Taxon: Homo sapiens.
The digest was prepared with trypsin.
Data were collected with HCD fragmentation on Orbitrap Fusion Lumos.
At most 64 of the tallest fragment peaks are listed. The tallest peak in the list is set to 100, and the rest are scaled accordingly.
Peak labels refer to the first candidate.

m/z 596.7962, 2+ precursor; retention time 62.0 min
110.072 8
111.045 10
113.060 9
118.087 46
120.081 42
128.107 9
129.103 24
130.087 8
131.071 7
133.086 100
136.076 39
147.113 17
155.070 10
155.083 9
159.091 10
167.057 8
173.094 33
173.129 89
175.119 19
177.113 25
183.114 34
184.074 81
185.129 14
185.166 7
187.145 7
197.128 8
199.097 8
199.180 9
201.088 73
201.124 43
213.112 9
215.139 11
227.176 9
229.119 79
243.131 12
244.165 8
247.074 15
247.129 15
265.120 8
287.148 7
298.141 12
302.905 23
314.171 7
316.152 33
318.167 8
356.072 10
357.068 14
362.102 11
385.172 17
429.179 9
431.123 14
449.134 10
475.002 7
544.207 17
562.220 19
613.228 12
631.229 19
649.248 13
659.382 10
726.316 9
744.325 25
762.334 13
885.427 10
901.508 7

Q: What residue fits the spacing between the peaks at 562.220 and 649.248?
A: Taking the difference yields 87.028, in agreement with serine (S), residue mass 87.032.

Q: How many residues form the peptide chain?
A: 11 residues long.

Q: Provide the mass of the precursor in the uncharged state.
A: 1191.578 Da, from (m/z − 1.00728) × 2.

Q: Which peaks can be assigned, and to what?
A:
118.087 → y1
173.129 → a2
183.114 → b2-H2O
201.124 → b2
229.119 → y2-H2O
247.129 → y2
298.141 → b3-H2O
314.171 → IAE internal
316.152 → b3
318.167 → y3
362.102 → DMD internal
429.179 → b4-H2O
449.134 → DMDS internal
544.207 → b5-H2O
562.220 → b5
649.248 → b6
744.325 → b7-H2O
762.334 → b7

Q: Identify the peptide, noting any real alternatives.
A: SLDMDSIIAEV, probability 0.99

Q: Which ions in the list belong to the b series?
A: b2, b3, b5, b6 and b7.

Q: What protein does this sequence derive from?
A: Keratin, type II cytoskeletal 8 (KRT8, P05787), residues 253 to 263.

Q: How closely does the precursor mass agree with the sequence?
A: Against the calculated m/z of 596.7919, the error is +7.2 ppm.

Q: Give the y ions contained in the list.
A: y1, y2 and y3.